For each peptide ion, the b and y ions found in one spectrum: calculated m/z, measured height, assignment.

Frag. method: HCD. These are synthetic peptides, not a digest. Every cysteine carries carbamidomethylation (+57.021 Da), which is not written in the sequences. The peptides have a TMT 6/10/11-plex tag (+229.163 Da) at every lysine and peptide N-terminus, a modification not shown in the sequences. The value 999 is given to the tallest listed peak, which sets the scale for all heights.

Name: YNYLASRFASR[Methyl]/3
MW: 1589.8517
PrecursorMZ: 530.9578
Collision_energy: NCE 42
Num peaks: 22
189.135 939 y1
247.640 10 y4^2+
276.167 130 y2
325.690 50 y5^2+
347.204 230 y3
369.206 70 y6^2+
393.234 300 b1
404.725 60 y7^2+
461.267 50 y8^2+
494.272 340 y4
507.276 999 b2
542.799 60 y9^2+
549.301 80 b7^2+
599.820 100 y10^2+
622.835 20 b8^2+
658.353 10 b9^2+
670.340 480 b3
701.869 30 b10^2+
783.424 110 b4
808.442 20 y7
854.461 60 b5
941.493 20 b6

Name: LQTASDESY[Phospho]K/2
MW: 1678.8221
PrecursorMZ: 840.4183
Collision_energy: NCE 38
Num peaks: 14
343.254 519 b1
376.276 999 y1
471.313 420 b2
572.361 210 b3
619.305 110 y2
706.337 210 y3
730.430 100 b5
835.380 80 y4
845.457 370 b6
950.407 130 y5
974.499 130 b7
1037.439 190 y6
1061.531 70 b8
1108.476 140 y7

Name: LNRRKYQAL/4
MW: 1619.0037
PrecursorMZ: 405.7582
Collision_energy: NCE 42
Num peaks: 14
132.102 583 y1
203.139 111 y2
257.171 55 b4^3+
307.203 111 b3^2+
343.254 333 b1
385.253 166 b4^2+
388.579 42 y7^3+
426.263 42 y5^2+
426.593 125 y8^3+
430.612 999 b6^3+
457.297 139 b2
473.298 153 b7^3+
582.364 42 y7^2+
613.398 97 b3

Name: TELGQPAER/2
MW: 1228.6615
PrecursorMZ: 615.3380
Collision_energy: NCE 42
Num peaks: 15
175.119 739 y1
304.162 50 y2
331.218 190 b1
375.199 30 y3
460.260 599 b2
472.251 390 y4
573.345 440 b3
600.310 50 y5
630.366 599 b4
657.331 260 y6
758.425 999 b5
770.416 430 y7
855.477 50 b6
899.458 260 y8
926.514 80 b7

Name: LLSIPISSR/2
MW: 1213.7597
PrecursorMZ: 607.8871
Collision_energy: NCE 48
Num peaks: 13
175.119 569 y1
262.151 140 y2
280.164 140 y5^2+
343.254 659 b1
349.183 150 y3
456.338 440 b2
462.267 40 y4
543.370 999 b3
559.320 340 y5
656.454 350 b4
672.404 50 y6
759.436 90 y7
872.520 110 y8

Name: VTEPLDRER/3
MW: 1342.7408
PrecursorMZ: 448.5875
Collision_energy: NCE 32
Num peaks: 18
175.119 230 y1
230.635 350 y3^2+
288.148 30 y4^2+
304.162 60 y2
329.239 120 b1
344.690 10 y5^2+
393.217 999 y6^2+
430.286 190 b2
460.263 50 y3
508.262 80 y8^2+
520.801 50 b7^2+
559.329 709 b3
575.290 30 y4
585.322 100 b8^2+
656.382 10 b4
688.374 10 y5
785.426 30 y6
884.493 70 b6